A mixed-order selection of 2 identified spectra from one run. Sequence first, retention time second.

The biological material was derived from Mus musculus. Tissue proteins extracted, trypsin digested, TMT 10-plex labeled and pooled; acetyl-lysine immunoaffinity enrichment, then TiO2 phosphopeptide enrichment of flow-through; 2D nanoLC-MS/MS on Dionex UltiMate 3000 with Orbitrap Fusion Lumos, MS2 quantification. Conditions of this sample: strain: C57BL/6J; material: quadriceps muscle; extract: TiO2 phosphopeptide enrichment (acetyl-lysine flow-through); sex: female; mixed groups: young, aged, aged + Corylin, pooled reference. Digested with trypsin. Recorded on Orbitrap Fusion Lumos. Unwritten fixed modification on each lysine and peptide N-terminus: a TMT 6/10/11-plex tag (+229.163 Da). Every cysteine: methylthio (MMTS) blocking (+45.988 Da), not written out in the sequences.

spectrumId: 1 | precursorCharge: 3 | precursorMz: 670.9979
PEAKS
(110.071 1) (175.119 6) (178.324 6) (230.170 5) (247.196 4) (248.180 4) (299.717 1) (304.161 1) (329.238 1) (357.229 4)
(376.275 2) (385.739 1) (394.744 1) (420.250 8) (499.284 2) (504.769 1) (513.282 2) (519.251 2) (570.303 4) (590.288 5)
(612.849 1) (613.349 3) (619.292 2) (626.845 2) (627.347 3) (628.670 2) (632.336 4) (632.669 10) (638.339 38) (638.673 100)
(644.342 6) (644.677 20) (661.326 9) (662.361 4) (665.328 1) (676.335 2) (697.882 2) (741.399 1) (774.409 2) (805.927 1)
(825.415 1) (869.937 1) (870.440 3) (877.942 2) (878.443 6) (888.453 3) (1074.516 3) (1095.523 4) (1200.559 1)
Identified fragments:
- y1 +R, 175.119
- y2 +E, 304.161
- y4 +SQ, 519.251
- y5 +A, 590.288
- y6 +A, 661.326
- y7 +L, 774.409
- y8 +N, 888.453
- y10 +GE, 1074.516
- b1 +V, 329.238
- b3++ +LR, 299.717
- b4++ +D, 357.229
- b5++ +G, 385.739
- b9++, 619.292
- y8-H2O, 870.440
- y12-H3PO4, 1200.559
- b6-H3PO4++, 420.250
- b8-H3PO4++, 513.282
- b9-H3PO4++, 570.303
- b10-H3PO4++, 626.845
- b11-H3PO4++, 662.361
- b12-H3PO4++, 697.882
- b13-H3PO4++, 741.399
- precursor-H3PO4+++, 638.339
- precursor-NH3+++, 665.328
- tag ion, 230.170
- b10-H3PO4++ 13C, 627.347
Candidate peptides:
1. VLRDGS[Phospho]GENLAASQER: firm
Elution time: 34.0 minutes

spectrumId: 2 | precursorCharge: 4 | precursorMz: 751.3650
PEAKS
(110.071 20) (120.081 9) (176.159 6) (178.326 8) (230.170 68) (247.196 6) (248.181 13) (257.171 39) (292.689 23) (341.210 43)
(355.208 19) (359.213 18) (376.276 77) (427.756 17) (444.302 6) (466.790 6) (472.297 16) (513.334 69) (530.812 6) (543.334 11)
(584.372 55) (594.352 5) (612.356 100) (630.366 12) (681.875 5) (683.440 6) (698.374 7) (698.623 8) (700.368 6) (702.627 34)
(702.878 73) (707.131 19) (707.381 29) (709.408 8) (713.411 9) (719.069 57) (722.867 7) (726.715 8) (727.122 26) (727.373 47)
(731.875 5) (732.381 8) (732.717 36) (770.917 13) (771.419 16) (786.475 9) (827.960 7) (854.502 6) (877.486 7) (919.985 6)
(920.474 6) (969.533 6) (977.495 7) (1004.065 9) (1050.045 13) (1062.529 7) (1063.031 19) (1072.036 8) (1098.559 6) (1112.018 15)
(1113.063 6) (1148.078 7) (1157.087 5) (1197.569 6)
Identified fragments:
- y1 +K, 376.276
- y2 +H, 513.334
- y2++, 257.171
- y3 +A, 584.372
- y3++, 292.689
- y4 +V, 683.440
- y6 +GN, 854.502
- y6++, 427.756
- y7 +D, 969.533
- b1 +E, 359.213
- b2 +I, 472.297
- b3 +A, 543.334
- b4-H3PO4, 612.356
- b5-H3PO4, 709.408
- b10-H3PO4++, 770.917
- a2, 444.302
- imm H, 110.071
- tag ion, 230.170
- b10-H3PO4++ 13C, 771.419
Candidate peptides:
1. EIAS[Phospho]PPCVEKLS[Phospho]DDGNVAHK: firm
Elution time: 58.9 minutes